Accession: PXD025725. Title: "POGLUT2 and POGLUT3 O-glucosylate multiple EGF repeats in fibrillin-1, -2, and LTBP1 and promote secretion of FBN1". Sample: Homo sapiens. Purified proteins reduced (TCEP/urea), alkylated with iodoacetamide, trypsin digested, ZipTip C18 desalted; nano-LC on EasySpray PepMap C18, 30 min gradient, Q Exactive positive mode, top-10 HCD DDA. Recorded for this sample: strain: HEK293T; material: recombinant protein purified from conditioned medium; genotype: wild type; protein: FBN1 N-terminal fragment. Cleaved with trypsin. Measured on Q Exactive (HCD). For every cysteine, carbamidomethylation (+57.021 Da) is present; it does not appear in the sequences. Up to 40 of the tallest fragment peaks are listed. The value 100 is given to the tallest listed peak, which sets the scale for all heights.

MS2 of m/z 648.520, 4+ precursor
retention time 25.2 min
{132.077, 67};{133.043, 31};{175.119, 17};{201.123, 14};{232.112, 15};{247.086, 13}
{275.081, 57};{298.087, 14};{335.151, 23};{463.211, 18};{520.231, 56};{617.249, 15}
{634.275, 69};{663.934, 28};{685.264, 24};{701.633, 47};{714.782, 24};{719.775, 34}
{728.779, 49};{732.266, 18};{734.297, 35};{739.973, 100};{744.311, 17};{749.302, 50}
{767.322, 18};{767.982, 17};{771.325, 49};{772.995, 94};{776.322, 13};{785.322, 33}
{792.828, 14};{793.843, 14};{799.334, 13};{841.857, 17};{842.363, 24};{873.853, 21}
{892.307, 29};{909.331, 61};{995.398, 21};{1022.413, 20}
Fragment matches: none
Ranked matches: unassigned
Observed mass: 2590.051 Da